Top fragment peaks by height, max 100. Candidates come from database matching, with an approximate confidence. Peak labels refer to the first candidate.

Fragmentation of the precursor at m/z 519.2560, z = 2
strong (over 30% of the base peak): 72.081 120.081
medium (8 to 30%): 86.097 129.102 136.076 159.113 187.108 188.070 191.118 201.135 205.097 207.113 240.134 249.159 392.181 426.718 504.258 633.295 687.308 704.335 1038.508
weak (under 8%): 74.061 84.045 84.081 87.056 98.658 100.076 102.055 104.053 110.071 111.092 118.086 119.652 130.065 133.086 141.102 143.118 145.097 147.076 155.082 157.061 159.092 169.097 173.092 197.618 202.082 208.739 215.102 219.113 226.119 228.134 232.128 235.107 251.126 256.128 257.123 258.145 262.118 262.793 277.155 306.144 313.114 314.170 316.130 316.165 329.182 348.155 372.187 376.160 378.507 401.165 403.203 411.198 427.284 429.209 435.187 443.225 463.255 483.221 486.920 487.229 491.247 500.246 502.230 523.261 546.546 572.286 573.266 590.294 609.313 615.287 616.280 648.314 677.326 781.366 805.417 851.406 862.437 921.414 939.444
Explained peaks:
205.097  y1+ +W
262.118  y2+ +G
376.160  y3+ +N
504.258  y4+ +K
633.295  y5+ +E
704.335  y6+ +A
851.406  y7+ +F
187.108  b2+ +VS
487.229  y4-NH3+
615.287  y5-H2O+
616.280  y5-NH3+
687.308  y6-NH3+
921.414  y8-NH3+
169.097  b2-H2O+
316.165  b3-H2O+
159.113  a2+
191.118  FA-CO internal
207.113  SF-CO internal
219.113  FA internal
235.107  SF internal
240.134  EK-H2O internal
258.145  EK internal
306.144  SFA internal
329.182  AEK internal
348.155  FAE internal
372.187  EKN internal
429.209  EKNG internal
435.187  SFAE internal
443.225  AEKN internal
72.081  imm. V
84.045  imm. E-H2O
84.081  imm. K-NH3
87.056  imm. N
102.055  imm. E
120.081  imm. F
159.092  imm. W
Top candidate: VSFAEKNGW
Confidence: very strong, 99%
PTMs: none
Share of listed intensity explained: 60%
Taxon: Homo sapiens
Precursor neutral mass: 1036.497 Da
Residues the ladder does not order: V1-S2

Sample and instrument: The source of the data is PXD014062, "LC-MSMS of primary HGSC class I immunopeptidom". Taxonomy: Homo sapiens. Sample details: material: ovarian tumor tissue; clinical group: high-grade serous ovarian carcinoma; extract: MHC class I immunoprecipitated peptides (W6/32). There was no protease digestion in this experiment. Mass spectrometer used: Q Exactive HF.